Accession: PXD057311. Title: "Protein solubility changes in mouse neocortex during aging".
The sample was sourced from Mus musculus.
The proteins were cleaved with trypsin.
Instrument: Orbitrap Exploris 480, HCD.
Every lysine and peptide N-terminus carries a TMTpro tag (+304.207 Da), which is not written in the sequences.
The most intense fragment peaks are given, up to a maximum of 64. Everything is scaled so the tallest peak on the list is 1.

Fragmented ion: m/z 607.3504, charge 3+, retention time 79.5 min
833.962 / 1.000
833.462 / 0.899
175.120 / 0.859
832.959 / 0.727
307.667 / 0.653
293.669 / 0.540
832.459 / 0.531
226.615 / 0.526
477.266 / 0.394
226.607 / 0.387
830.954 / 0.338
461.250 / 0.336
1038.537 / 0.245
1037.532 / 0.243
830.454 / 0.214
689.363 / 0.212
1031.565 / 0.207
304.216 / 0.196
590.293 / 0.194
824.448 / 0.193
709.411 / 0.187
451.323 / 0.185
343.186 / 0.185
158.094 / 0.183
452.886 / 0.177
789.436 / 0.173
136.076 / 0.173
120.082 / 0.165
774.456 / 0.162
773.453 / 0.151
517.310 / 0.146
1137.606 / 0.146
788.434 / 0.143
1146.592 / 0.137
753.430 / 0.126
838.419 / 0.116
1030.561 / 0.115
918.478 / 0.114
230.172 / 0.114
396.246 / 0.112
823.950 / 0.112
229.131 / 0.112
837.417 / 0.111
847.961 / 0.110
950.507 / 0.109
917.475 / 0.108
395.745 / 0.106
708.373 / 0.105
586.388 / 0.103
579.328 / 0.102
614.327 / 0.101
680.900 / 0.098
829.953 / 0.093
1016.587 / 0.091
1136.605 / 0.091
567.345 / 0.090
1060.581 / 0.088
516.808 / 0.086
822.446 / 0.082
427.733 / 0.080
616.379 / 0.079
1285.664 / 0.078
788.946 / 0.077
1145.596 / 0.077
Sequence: TIRDLEVVEGSAAR, secure, 99%
Modifications: only the fixed ones
Elemental formula: C71[13C]7H135N21[15N]2O26
Monoisotopic mass: 1819.0124 Da
Precursor error: +9.3 ppm
Explained intensity: 20%
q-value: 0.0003
Stretches of unproven order: T1-R3, G10-A13
Fragment assignments:
158.094  y1-NH3
175.120  y1
229.131  y2-NH3
395.745  b4++
461.250  y5
516.808  b6++
590.293  y6
689.363  y7
773.453  b4-NH3
788.434  y8
917.475  y9
918.478  y9 isotope
1030.561  y10
1145.596  y11